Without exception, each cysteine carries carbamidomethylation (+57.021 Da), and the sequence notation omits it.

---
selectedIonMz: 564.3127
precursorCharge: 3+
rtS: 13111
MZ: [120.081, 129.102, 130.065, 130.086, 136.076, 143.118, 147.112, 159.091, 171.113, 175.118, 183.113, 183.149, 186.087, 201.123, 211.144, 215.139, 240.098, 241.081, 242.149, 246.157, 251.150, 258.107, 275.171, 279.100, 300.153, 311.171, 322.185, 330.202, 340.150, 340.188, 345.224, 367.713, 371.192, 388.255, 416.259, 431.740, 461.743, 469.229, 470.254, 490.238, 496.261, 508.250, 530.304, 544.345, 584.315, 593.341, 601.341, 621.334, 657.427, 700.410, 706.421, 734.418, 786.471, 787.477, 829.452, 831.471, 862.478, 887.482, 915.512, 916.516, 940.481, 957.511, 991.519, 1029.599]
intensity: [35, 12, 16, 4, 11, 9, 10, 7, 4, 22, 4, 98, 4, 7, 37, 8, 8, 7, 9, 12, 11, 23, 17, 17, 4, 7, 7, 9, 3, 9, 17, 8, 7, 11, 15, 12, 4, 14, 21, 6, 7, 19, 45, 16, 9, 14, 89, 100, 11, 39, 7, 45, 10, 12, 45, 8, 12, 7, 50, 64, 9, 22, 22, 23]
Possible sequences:
#1 LHAADLIQEVANAVAR [near certain]
Elemental formula: C73H123N23O23
Calculated mass: 1689.9162 Da
Mass error: +0.0 ppm
Bond coverage: 13 of 15
Peptide ends: one end was not made by the enzyme
Order not shown by the fragments: L1-H2, A4-D5
Assigned peaks: internal-VA-28 143.118 | internal-VA 171.113 | y1 175.118 | internal-AN 186.087 | internal-QE-18 240.098 | internal-IQ 242.149 | y2 246.157 | b2 251.150 | internal-QE 258.107 | internal-ADL 300.153 | b6^2 311.171 | b3 322.185 | y3 345.224 | b7^2 367.713 | internal-IQE 371.192 | y4 416.259 | b8^2 431.740 | y9-18^2 470.254 | b5-18 490.238 | b9^2 496.261 | b5 508.250 | y5 530.304 | y6-17 584.315 | a6 593.341 | y6 601.341 | b6 621.334 | y7 700.410 | a7 706.421 | b7 734.418 | y8 829.452 | b8 862.478 | y9-17 940.481 | y9 957.511 | b9 991.519

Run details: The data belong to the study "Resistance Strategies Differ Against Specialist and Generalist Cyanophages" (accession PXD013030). Recorded for this sample: organism: Synechococcus; treatment: cyanophage infection. The proteins had been digested by trypsin. MS2 spectra: HCD, acquired on Q Exactive.